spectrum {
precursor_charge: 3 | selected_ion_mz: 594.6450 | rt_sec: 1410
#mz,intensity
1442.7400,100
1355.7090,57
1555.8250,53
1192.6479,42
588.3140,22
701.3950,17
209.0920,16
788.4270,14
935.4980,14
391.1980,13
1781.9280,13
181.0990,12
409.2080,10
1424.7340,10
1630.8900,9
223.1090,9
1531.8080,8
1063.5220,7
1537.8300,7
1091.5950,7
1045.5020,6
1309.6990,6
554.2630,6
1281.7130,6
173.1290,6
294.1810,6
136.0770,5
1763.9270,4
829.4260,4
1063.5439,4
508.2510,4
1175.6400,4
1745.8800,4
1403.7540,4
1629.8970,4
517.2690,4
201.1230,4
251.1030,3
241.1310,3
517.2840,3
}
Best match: EPLSYTRFSLARQVD (firm)
Modified residues: none; Molecular formula: C79H124N22O25; Matched intensity: 81%; Taxon: Homo sapiens; Measured neutral mass: 1780.913 Da
Annotation:
136.0770: immonium Y
173.1290: internal LS-CO
201.1230: internal LS
209.0920: b(2)-H2O
223.1090: internal SY-CO
251.1030: internal SY
409.2080: b(4)-H2O
508.2510: internal SYTR
517.2690: y(4)
588.3140: y(5)
701.3950: y(6)
788.4270: y(7)
829.4260: b(7)-H2O
935.4980: y(8)
1063.5220: b(9)-H2O
1091.5950: y(9)
1192.6479: y(10)
1355.7090: y(11)
1403.7540: b(12)-H2O
1424.7340: y(12)-H2O
1442.7400: y(12)
1531.8080: b(13)-H2O
1555.8250: y(13)
1781.9280: precursor

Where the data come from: Source species: Homo sapiens. Recorded for this sample: run type: fraction series; strain: IHW09100; material: HLA-homozygous B lymphoblastoid cells; medium: RPMI with 15% fetal bovine serum and sodium pyruvate; extract: HLA-DQ-bound peptides (SPVL3 antibody affinity eluate); fraction: RP-HPLC fraction 21. Undigested sample; no protease applied. Run on TripleTOF 5600.